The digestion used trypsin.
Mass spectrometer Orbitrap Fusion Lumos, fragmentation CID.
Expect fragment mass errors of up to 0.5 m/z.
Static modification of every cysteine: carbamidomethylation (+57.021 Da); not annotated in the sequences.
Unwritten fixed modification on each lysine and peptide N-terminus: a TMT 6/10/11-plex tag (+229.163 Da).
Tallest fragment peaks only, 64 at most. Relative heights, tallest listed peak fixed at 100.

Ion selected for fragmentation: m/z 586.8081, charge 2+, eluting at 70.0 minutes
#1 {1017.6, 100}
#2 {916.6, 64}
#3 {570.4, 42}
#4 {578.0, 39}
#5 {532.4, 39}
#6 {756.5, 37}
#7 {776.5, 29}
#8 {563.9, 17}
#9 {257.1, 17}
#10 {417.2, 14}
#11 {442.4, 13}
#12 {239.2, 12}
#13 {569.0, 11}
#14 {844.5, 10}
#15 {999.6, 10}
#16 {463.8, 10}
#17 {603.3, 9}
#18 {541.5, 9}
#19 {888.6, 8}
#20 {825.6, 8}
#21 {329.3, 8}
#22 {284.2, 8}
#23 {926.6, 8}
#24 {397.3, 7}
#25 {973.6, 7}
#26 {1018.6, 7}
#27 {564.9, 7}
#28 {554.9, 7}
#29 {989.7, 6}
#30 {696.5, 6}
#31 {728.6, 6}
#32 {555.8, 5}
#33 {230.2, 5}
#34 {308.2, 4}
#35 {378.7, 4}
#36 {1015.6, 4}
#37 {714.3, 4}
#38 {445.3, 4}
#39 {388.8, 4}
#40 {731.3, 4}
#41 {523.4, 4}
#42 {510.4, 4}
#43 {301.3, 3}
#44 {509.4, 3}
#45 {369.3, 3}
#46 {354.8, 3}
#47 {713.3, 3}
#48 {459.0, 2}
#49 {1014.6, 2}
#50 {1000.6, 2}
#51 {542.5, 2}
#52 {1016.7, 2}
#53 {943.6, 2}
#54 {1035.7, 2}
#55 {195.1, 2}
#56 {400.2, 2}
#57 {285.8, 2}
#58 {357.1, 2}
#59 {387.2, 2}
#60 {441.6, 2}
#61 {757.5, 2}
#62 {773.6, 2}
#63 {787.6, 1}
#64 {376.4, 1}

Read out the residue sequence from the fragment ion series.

The precursor appears at m/z 586.8081 with charge 2+; its neutral mass is 1171.602 Da.

y series, read from the C-terminus, starting from water plus a proton (19.018):
y2 257.1: +238.1 = a gap consistent with H + T
y3 417.2: +160.1 = C(+57.02)
y4 603.3: +186.1 = W
y5 731.3: +128.0 = Q
y6 844.5: +113.2 = L/I
Step from the last y ion to MH+: 328.1 = V with the terminal +229.16

b ions in order from the N-terminus, measured from a proton (1.007):
b1 329.3: +328.3 = V with the terminal +229.16
b2 442.4: +113.1 = L/I
b3 570.4: +128.0 = Q
b4 756.5: +186.1 = W
b5 916.6: +160.1 = C(+57.02)
b6 1017.6: +101.0 = T
Interval from the last b ion to the full peptide (MH+ less H2O): 137.0 = H

The spectrum is assigned to VIQWCTH, calculated mass 1171.601 Da. Note that the steps do not separate L from I.

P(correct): 99%
Peak annotations: 239.2 (y(2)-H2O), 257.1 (y(2)), 301.3 (a(1)), 329.3 (b(1)), 417.2 (y(3)), 442.4 (b(2)), 570.4 (b(3)), 578.0 (precursor-H2O^2), 603.3 (y(4)), 713.3 (y(5)-H2O), 714.3 (y(5)-NH3), 731.3 (y(5)), 756.5 (b(4)), 757.5 (b(4) 13C), 844.5 (y(6)), 888.6 (a(5)), 916.6 (b(5)), 989.7 (a(6)), 999.6 (b(6)-H2O), 1017.6 (b(6)), 1018.6 (b(6) 13C)